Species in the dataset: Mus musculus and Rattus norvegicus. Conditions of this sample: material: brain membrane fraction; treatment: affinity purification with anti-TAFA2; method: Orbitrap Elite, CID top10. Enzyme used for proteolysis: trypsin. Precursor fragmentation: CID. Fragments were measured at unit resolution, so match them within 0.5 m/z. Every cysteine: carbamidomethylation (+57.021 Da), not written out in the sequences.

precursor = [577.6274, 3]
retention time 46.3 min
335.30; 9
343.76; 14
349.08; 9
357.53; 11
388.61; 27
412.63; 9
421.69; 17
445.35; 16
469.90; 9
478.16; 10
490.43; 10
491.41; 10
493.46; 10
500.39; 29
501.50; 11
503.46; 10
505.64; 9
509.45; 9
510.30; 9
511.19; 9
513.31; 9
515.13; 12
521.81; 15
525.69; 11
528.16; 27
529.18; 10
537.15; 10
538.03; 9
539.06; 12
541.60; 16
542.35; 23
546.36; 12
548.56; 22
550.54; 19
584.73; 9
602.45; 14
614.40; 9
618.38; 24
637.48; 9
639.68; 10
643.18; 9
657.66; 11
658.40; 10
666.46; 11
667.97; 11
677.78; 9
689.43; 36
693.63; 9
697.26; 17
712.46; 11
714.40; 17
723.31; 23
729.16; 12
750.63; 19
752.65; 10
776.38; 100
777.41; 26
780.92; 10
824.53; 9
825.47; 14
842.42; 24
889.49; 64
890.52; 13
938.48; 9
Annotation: 618.38 (y5), 689.43 (y6), 776.38 (y7), 889.49 (y8), 445.35 (y8 2+), 509.45 (y9 2+), 602.45 (y10 2+), 666.46 (y11 2+), 714.40 (b5), 842.42 (b6), 421.69 (b6 2+), 521.81 (b8 2+), 729.16 (b12 2+), 510.30 (b4-H2O), 777.41 (y7 isotope), 890.52 (y8 isotope)
Peptide: [Formyl]-EKNQWQLSADDLKK [moderate, 80%] or EK[Formyl]NQWQLSADDLKK [very weak, 5%]
The site of the modification is ambiguous.
Protein match: 2',3'-cyclic-nucleotide 3'-phosphodiesterase (Cnp, P16330) | Residues: 162-175 | Protein's organism: Mus musculus | Observed mass: 1729.860 Da